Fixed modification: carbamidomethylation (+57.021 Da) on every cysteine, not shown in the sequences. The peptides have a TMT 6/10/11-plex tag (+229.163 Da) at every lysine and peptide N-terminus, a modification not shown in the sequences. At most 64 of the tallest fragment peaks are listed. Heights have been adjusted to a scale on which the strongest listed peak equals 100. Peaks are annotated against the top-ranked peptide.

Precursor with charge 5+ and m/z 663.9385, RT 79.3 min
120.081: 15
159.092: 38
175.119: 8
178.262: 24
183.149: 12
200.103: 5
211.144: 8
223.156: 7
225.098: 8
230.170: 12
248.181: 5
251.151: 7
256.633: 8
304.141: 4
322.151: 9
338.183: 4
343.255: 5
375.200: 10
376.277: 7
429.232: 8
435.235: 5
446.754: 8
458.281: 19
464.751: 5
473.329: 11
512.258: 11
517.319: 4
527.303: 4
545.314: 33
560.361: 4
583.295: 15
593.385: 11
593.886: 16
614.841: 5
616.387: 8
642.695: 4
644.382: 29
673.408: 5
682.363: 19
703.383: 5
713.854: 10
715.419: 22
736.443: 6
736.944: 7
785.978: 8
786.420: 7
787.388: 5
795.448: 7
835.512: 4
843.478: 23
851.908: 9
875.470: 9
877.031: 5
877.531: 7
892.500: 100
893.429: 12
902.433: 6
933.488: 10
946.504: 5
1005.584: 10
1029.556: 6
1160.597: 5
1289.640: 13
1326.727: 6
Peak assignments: immonium F = 120.081, immonium W = 159.092, y1 = 175.119, int(LP-CO) = 183.149, int(AQ) = 200.103, int(LP) = 211.144, int(HL-CO) = 223.156, int(SH) = 225.098, tag ion = 230.170, int(HL) = 251.151, y4++ = 256.633, int(PSH-H2O) = 304.141, int(PSH) = 322.151, int(SHL) = 338.183, b1 = 343.255, y3 = 375.200, int(PSHL) = 435.235, y8++ = 446.754, b2 = 458.281, y4 = 512.258, a3 = 517.319, b3-H2O = 527.303, b3 = 545.314, y5 = 583.295, a4 = 616.387, b4 = 644.382, y6 = 682.363, b10++ = 713.854, b5 = 715.419, b11++ = 787.388, y7 = 795.448, b6 = 843.478, b12++ = 851.908, y8-NH3 = 875.470, y8 = 892.500, b13-H2O++ = 893.429, b13++ = 902.433, y9 = 1005.584, b7 = 1029.556, b8 = 1160.597, b9 = 1289.640, y12 = 1326.727
Candidate sequences: {"LDSVAQWMEHFETWPSHLPIVAHAER": "99%"}
Modifications: only the fixed ones; Elemental formula: C149[13C]4H224N39[15N]O41S; Bonds covered: 22 of 25; Precursor neutral mass: 3314.656 Da

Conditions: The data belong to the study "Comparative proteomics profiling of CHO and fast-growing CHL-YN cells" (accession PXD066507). The material is from Cricetulus griseus. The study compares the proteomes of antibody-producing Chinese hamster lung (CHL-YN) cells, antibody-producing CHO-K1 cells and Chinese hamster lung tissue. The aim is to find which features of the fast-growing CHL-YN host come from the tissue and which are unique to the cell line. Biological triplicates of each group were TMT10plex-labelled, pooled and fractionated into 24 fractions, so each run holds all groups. Sample details: tmt channels: CHO-K1-IgG cells, CHL-YN-IgG cells, lung tissue (triplicates); fraction: 24. Proteins were cut into peptides with trypsin. Instrument = Orbitrap Fusion Lumos; fragmentation = HCD.